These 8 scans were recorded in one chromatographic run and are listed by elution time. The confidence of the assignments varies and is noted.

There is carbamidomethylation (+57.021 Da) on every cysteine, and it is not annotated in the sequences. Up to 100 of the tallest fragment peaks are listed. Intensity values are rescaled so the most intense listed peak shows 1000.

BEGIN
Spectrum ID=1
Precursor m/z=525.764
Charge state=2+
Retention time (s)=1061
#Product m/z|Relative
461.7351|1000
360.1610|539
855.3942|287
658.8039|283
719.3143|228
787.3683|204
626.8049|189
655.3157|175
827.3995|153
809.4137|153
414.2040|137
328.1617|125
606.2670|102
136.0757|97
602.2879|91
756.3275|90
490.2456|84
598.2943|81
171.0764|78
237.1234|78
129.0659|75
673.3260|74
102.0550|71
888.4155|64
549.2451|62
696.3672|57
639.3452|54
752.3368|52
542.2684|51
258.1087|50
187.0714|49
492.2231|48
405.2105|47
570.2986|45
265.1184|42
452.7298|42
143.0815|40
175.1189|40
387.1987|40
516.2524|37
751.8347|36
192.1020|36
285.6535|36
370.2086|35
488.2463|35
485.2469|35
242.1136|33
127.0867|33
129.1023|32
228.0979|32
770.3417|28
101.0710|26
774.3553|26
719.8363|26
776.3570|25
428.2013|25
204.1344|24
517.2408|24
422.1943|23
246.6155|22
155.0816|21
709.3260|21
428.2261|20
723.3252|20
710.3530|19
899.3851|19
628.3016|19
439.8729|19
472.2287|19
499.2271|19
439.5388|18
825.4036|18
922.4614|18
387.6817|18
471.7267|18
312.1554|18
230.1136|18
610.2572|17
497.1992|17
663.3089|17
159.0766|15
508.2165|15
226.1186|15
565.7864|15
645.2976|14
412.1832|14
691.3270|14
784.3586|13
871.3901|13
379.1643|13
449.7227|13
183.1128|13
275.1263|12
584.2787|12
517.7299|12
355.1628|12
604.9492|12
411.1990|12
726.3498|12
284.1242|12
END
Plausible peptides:
1) AGEPGLQGPAGP (prob. 0.55)
Interpreted peaks:
a2: 101.0710
E immonium: 102.0550
b2: 129.0659
y2-18: 155.0816
y3-18: 226.1186
a3: 230.1136
b3: 258.1087
b4: 355.1628
b5: 412.1832
y7: 639.3452
y8: 696.3672
b8: 710.3530
y10: 922.4614

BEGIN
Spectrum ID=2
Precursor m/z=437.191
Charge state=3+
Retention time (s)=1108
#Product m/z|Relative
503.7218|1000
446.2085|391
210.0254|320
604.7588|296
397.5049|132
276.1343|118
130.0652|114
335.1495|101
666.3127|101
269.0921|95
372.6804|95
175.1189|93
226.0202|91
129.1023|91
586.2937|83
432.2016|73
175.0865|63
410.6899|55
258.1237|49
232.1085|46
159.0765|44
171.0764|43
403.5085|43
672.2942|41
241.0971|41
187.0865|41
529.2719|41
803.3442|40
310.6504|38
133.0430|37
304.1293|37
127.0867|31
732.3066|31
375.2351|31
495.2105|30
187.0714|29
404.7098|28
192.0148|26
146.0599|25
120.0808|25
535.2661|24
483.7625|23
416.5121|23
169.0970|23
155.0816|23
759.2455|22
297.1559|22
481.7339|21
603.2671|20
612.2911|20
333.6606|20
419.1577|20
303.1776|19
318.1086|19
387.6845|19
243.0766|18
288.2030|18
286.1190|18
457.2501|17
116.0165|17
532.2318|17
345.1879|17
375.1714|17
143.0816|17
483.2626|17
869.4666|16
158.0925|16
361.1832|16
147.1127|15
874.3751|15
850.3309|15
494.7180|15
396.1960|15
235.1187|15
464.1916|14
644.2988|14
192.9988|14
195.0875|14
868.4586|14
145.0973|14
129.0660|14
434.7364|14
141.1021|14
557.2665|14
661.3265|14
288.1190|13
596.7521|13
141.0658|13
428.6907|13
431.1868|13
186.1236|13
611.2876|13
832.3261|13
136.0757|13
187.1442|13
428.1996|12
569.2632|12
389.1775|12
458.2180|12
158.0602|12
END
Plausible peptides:
1) TW[Oxidation]DAAERECR (prob. 0.75)
Interpreted peaks:
C(cam) immonium: 133.0430
int(AA): 143.0816
y1-17: 158.0925
int(DA-28): 159.0765
y1: 175.1189
int(DA): 187.0714
a2: 276.1343
b2-18: 286.1190
b2: 304.1293
y4^2: 310.6504
int(W[Oxidation]D): 318.1086
y2: 335.1495
y5^2: 375.1714
y9^3: 403.5085
y6^2: 410.6899
b3: 419.1577
p-18^3: 431.1868
y7^2: 446.2085
y3: 464.1916
y8-18^2: 494.7180
y8-17^2: 495.2105
y8^2: 503.7218
y4-17: 603.2671
y9^2: 604.7588
y5-17: 732.3066
y6-17: 803.3442
y7-17: 874.3751

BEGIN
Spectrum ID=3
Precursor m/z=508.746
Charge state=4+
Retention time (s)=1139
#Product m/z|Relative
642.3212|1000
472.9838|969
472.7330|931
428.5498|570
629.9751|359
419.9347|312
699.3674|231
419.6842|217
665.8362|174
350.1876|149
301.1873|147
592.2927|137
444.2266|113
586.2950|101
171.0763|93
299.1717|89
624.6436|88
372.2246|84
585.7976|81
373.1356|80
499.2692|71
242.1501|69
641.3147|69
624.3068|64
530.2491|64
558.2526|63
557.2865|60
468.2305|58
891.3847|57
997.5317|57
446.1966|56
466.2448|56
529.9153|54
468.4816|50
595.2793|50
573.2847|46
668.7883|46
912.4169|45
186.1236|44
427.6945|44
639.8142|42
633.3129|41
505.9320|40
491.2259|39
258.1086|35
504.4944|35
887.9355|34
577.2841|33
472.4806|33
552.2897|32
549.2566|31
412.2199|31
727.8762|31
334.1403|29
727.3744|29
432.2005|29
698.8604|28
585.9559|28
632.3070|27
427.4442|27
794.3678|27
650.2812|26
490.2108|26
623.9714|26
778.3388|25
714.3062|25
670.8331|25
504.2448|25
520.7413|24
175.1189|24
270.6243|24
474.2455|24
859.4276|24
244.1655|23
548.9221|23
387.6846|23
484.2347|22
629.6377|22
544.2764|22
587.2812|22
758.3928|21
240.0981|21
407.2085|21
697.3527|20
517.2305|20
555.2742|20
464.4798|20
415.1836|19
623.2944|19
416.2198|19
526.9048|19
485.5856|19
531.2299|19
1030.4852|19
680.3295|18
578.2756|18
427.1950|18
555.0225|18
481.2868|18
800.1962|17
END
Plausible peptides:
1) GSP[Oxidation]GSDGKP[Oxidation]GYP[Oxidation]GKP[Oxidation]GLDGPK (prob. 0.70)
Interpreted peaks:
b3-18: 240.0981
y2: 244.1655
b3: 258.1086
int(GKP[Oxidation]): 299.1717
y3: 301.1873
int(P[Oxidation]GY): 334.1403
y7^2: 350.1876
int(P[Oxidation]GSD): 373.1356
int(P[Oxidation]GKP[Oxidation]): 412.2199
y13^3: 444.2266
y19^4: 472.7330
y19^4+i: 472.9838
y10^2: 499.2692
p-18^4: 504.2448
p-17^4: 504.4944
y15^3: 505.9320
y16^3: 544.2764
int(P[Oxidation]GSDGK): 558.2526
y17^3: 573.2847
y18^3: 592.2927
y19^3: 629.9751
int(P[Oxidation]GYP[Oxidation]GK): 632.3070
y13^2: 665.8362
y7: 699.3674
y15^2: 758.3928
y17^2: 859.4276
y18^2: 887.9355
y10: 997.5317

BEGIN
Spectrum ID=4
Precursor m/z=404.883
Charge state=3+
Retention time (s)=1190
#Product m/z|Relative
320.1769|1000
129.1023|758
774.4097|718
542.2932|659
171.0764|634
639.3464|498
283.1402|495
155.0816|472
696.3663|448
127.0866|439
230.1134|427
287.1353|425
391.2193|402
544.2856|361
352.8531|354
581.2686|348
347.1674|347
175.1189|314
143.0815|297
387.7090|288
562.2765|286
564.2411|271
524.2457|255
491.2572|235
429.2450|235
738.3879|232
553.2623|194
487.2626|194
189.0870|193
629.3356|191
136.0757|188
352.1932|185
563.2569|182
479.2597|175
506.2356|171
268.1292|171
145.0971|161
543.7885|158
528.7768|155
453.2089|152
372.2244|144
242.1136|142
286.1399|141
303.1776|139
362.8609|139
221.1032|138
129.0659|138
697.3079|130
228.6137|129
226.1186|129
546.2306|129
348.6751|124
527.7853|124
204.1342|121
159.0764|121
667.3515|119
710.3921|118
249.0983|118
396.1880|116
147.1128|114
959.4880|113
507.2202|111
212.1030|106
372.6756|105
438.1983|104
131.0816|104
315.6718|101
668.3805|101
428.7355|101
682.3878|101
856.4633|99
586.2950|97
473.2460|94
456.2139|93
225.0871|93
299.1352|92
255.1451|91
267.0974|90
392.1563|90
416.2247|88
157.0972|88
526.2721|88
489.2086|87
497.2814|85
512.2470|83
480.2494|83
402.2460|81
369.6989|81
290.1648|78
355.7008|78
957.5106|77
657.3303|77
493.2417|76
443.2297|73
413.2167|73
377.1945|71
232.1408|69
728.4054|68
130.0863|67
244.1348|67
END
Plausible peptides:
1) TGPTGAVGDRGPK (prob. 0.85)
Formula: C50H85N17O18
Intensity explained: 15%
Bonds covered: 6 of 12
Interpreted peaks:
y1-18: 129.1023
y1-17: 130.0863
a2: 131.0816
y1: 147.1128
b2: 159.0764
y11^3: 352.1932
y7-18^2: 355.7008
y8-18^2: 391.2193
b5-18: 396.1880
y9^2: 428.7355
y10^2: 479.2597
y11^2: 527.7853
y6: 629.3356
y7-18: 710.3921
y7: 728.4054
y9: 856.4633
y10: 957.5106

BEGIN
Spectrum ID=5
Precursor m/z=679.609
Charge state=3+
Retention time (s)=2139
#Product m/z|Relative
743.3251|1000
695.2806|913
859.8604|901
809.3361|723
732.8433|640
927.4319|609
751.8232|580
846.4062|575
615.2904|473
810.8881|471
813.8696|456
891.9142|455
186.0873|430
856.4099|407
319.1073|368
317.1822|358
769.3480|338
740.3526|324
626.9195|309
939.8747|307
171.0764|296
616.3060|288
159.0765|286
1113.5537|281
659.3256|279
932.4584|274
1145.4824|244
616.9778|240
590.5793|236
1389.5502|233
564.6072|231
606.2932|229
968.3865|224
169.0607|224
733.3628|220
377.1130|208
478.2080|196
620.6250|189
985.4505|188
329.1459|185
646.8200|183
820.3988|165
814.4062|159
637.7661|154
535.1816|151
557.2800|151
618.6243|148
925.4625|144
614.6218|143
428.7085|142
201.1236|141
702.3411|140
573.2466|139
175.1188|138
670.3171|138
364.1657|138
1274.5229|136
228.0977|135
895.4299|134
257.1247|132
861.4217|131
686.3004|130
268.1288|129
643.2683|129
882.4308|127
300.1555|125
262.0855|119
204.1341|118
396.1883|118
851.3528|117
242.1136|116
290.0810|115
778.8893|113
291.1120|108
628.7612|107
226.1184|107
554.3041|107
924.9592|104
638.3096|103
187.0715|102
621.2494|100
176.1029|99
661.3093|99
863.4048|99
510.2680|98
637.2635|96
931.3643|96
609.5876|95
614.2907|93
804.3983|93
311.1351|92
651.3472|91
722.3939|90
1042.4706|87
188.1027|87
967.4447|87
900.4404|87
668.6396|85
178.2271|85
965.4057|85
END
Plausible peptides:
1) TGCTDIN[Deamidated]ECEIGAHNCGK (prob. 0.99)
Formula: C78H125N25O33S3
Intensity explained: 39%
Bonds covered: 15 of 17
Interpreted peaks:
b2: 159.0765
y2: 204.1341
a3: 291.1120
int(EIG): 300.1555
b3: 319.1073
y3: 364.1657
int(CTD): 377.1130
y8^2: 428.7085
y4: 478.2080
b5: 535.1816
y10^2: 573.2466
y16^3: 626.9195
y11-18^2: 628.7612
y11^2: 637.7661
y6: 686.3004
y12^2: 695.2806
y7: 743.3251
y13^2: 751.8232
y14^2: 809.3361
y15-17^2: 851.3528
y8: 856.4099
y15^2: 859.8604
y16-17^2: 931.3643
y16^2: 939.8747
y9-18: 967.4447
y17^2: 968.3865
y9: 985.4505
y10: 1145.4824
y11: 1274.5229
y12: 1389.5502

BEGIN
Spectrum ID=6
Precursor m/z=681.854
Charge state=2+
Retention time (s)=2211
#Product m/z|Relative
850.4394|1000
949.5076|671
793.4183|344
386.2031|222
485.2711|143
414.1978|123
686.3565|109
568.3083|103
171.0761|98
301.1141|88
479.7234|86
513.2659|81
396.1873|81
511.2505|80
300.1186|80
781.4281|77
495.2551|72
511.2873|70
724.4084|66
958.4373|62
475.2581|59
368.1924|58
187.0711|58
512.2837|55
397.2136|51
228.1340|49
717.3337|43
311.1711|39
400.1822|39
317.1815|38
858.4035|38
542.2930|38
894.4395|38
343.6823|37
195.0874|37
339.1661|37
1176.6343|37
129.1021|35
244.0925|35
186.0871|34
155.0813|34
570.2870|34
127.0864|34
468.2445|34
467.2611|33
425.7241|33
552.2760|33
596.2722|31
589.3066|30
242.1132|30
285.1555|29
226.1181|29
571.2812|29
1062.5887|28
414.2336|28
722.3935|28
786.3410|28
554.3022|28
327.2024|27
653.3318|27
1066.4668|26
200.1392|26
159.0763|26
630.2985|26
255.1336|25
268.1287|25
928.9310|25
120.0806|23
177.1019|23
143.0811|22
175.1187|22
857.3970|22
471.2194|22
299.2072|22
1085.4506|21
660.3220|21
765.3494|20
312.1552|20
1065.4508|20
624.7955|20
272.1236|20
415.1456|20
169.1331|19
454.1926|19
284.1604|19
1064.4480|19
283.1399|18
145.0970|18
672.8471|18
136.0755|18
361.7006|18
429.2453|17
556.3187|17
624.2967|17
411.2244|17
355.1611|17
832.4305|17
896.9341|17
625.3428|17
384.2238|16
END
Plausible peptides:
1) GEGGIVGPQGPP[Oxidation]GPK (prob. 0.65)
2) GEGGIVGPQGPPGP[Oxidation]K (prob. 0.05)
Interpreted peaks (first sequence):
int(GP-28): 127.0864
y1-18: 129.1021
int(P[Oxidation]G-28): 143.0811
int(GP): 155.0813
a2: 159.0763
int(P[Oxidation]G): 171.0761
int(QG): 186.0871
b2: 187.0711
int(PQ): 226.1181
int(GGI): 228.1340
b3: 244.0925
int(GPP[Oxidation]): 268.1287
int(GPQ): 283.1399
y3-17: 284.1604
b4: 301.1141
int(GGIV): 327.2024
a5: 386.2031
b5-18: 396.1873
y8^2: 397.2136
b5: 414.1978
y4: 414.2336
y9^2: 425.7241
y10^2: 475.2581
a6: 485.2711
b6-18: 495.2551
y5: 511.2873
b6: 513.2659
a7: 542.2930
b7-18: 552.2760
y6: 568.3083
b7: 570.2870
p-18^2: 672.8471
y8: 793.4183
y9: 850.4394
y10: 949.5076
y11: 1062.5887
y13: 1176.6343

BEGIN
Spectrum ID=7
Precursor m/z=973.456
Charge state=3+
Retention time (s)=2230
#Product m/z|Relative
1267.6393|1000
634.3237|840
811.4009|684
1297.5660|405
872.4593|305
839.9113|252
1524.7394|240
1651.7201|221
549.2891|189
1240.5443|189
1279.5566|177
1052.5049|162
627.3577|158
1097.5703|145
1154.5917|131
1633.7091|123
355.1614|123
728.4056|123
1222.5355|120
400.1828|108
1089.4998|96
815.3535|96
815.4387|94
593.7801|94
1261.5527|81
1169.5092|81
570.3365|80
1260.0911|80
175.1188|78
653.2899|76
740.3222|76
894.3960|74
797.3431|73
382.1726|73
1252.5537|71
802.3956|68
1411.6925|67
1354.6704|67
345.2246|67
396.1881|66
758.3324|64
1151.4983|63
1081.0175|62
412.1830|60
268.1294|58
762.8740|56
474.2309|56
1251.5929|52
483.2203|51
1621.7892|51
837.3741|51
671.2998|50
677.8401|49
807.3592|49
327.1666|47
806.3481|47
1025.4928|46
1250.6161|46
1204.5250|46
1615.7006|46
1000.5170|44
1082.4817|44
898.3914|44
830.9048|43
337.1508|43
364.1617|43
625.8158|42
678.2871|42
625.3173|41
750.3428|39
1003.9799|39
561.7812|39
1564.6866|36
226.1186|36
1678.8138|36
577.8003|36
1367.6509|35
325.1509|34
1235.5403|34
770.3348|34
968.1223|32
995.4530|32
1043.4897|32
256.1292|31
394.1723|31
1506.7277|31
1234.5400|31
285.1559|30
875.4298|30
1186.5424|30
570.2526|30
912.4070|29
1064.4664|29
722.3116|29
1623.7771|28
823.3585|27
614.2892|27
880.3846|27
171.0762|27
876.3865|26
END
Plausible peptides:
1) GPTGSP[Oxidation]GTSGPP[Oxidation]GSAGPP[Oxidation]GSP[Oxidation]GPQGSTGPQGIR (prob. 0.75)
Interpreted peaks:
int(P[Oxidation]G): 171.0762
y1: 175.1188
int(PQ): 226.1186
b3: 256.1292
int(GPP[Oxidation]): 268.1294
int(GPP[Oxidation]G): 325.1509
y3: 345.2246
int(SGPP[Oxidation]): 355.1614
b5-18: 382.1726
int(P[Oxidation]GPQ): 396.1881
b5: 400.1828
int(PP[Oxidation]GSAG): 483.2203
y11^2: 549.2891
b7: 570.2526
y5: 570.3365
y12^2: 577.8003
y13-18^2: 625.3173
y13-17^2: 625.8158
y6: 627.3577
y13^2: 634.3237
b8-18: 653.2899
b8: 671.2998
y14^2: 677.8401
y7: 728.4056
b9-18: 740.3222
b9: 758.3324
y16^2: 762.8740
b10-18: 797.3431
y17-18^2: 802.3956
y17^2: 811.4009
b10: 815.3535
y8: 815.4387
y18-18^2: 830.9048
y18^2: 839.9113
y9: 872.4593
y19^2: 875.4298
b11-18: 894.3960
b11: 912.4070
y10: 1000.5170
y22^2: 1003.9799
y23^2: 1052.5049
b13-18: 1064.4664
y24^2: 1081.0175
b13: 1082.4817
y11: 1097.5703
b14-18: 1151.4983
y12: 1154.5917
b14: 1169.5092
b15-18: 1222.5355
b15: 1240.5443
y13-17: 1250.6161
y28^2: 1260.0911
y13: 1267.6393
b16-18: 1279.5566
b16: 1297.5660
y14: 1354.6704
y15: 1411.6925
y16-18: 1506.7277
y16: 1524.7394
b19: 1564.6866
y17: 1621.7892
b20-18: 1633.7091
b20: 1651.7201
y18: 1678.8138

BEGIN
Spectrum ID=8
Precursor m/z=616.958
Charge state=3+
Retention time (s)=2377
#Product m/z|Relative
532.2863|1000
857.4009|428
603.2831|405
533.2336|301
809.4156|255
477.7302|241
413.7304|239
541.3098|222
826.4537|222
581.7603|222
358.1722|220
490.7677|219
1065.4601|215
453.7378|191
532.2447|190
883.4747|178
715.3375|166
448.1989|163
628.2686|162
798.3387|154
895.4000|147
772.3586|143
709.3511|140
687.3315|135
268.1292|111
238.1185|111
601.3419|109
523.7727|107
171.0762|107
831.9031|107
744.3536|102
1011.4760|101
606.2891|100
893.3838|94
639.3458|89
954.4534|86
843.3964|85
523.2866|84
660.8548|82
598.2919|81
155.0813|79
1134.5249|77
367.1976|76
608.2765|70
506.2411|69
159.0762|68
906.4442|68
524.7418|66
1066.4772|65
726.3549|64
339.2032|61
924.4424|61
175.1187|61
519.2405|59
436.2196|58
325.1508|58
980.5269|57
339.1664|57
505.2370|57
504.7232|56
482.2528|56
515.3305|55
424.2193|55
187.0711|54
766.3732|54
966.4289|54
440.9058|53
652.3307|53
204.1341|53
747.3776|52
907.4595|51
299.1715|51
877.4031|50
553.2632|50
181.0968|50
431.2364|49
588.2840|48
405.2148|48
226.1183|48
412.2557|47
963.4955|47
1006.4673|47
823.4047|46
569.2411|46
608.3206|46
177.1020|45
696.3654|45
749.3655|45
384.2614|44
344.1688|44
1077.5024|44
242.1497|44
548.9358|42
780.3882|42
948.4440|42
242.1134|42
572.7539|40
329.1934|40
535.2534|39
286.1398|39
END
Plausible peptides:
1) GPP[Oxidation]GPM[Oxidation]GPP[Oxidation]GLAGPP[Oxidation]GESGR (prob. 0.20)
2) GPP[Oxidation]GP[Oxidation]MGPP[Oxidation]GLAGPP[Oxidation]GESGR (prob. 0.10)
Interpreted peaks (first sequence):
b2: 155.0813
y1: 175.1187
b3: 268.1292
b4: 325.1508
y7^2: 358.1722
y5: 505.2370
b6: 569.2411
y7: 715.3375
y8: 772.3586
y9: 843.3964
b10: 893.3838
b11: 1006.4673
b12: 1077.5024
b13: 1134.5249

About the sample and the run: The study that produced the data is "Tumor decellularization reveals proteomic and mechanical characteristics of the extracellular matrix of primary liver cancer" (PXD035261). The sample was obtained from Homo sapiens. Proteins were proteolysed with trypsin. Run on Orbitrap Fusion Lumos, fragmented with HCD.